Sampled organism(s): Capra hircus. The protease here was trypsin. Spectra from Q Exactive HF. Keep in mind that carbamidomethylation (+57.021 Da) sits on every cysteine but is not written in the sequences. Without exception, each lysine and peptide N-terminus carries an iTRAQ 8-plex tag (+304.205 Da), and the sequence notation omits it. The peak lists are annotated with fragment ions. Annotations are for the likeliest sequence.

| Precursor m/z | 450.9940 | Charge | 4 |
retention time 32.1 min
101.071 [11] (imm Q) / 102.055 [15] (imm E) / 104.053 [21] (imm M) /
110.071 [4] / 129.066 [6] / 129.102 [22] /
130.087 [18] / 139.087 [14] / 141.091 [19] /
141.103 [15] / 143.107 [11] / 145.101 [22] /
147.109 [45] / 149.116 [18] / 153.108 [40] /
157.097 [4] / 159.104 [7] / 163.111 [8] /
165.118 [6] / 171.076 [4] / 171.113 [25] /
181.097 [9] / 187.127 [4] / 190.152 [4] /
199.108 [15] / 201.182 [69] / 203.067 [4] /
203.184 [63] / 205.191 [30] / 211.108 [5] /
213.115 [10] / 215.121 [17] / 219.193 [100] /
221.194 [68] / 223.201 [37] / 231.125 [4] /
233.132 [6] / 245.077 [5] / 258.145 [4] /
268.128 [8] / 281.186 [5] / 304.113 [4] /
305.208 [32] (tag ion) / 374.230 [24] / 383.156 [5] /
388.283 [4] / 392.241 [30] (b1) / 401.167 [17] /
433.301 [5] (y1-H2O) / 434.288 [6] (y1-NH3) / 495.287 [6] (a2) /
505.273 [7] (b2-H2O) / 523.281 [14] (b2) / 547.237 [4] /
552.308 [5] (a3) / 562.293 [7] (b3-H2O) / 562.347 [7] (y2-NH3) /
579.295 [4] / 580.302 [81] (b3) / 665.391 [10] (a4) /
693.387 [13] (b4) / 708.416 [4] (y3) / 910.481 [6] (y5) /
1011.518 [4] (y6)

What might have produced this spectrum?
SMGLPTSDEQK
ID confidence: 99%

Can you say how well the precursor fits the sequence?
The expected m/z is 450.9960, making the error -4.4 ppm.

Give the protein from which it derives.
Nuclear migration protein nudC (A0A8C2NDF4), residues 376 to 386; it is shared, with other genes numbering 4.